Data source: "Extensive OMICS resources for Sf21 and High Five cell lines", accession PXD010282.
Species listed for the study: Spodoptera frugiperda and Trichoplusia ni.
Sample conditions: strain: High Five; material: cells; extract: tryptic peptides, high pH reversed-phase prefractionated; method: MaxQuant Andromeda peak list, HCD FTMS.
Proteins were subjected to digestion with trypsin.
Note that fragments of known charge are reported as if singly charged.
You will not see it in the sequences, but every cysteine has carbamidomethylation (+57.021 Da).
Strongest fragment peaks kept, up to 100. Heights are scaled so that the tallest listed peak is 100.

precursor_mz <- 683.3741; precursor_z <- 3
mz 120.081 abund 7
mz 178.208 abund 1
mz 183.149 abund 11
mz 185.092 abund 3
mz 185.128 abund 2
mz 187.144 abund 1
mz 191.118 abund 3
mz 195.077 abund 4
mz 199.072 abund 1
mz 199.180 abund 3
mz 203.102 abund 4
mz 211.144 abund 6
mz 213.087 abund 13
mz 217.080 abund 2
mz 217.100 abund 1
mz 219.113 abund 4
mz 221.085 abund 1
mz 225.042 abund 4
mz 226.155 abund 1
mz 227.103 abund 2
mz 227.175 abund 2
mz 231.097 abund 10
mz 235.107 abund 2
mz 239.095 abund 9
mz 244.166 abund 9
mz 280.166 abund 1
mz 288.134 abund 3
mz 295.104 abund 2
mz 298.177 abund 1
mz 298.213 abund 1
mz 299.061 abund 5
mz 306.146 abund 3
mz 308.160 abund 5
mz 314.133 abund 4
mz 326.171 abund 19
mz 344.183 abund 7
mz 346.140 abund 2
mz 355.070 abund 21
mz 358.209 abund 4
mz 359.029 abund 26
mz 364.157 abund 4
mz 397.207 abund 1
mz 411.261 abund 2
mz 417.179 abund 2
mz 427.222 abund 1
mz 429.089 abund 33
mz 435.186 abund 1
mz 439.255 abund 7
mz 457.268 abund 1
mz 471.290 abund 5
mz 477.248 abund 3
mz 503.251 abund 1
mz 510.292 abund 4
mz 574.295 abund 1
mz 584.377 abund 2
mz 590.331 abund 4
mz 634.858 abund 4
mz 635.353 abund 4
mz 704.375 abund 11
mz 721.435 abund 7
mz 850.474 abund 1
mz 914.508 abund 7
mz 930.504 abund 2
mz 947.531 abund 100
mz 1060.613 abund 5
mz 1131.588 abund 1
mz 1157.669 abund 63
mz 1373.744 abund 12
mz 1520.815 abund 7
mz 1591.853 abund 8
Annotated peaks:
m/z 244.166: y2
m/z 358.209: y3
m/z 471.290: y4
m/z 584.377: y5
m/z 721.435: y6
m/z 850.474: y7
m/z 947.531: y8
m/z 1060.613: y9
m/z 1157.669: y10
m/z 1373.744: y12
m/z 1520.815: y13
m/z 1591.853: y14
m/z 231.097: b2
m/z 344.183: b3
m/z 457.268: b4
m/z 226.155: y2-H2O
m/z 930.504: y8-NH3
m/z 634.858: y11-H2O^2
m/z 635.353: y11-NH3^2
m/z 213.087: b2-H2O
m/z 326.171: b3-H2O
m/z 439.255: b4-H2O
m/z 510.292: b5-H2O
m/z 203.102: a2
m/z 183.149: int PI-CO
m/z 185.128: int LA
m/z 191.118: int AF-CO
m/z 199.072: int SE-H2O
m/z 199.180: int IL-CO
m/z 211.144: int PI
m/z 217.080: int SE
m/z 219.113: int AF
m/z 227.103: int EP
m/z 227.175: int IL
m/z 235.107: int FS
m/z 288.134: int AFS-H2O
m/z 298.213: int ILA
m/z 306.146: int AFS
m/z 314.133: int SEP
m/z 427.222: int SEPI
m/z 435.186: int AFSE
m/z 477.248: int IPEH
m/z 574.295: int PIPEH
m/z 590.331: int PEHIL
m/z 704.375: int PEHILN
m/z 120.081: imm(F)
Leading candidate: ETILAFSEPIPEHILNPK
Posterior probability: 99%
Modifications: none | Molecular formula: C95H150N22O28 | Intensity explained: 73% | Observed mass: 2047.100 Da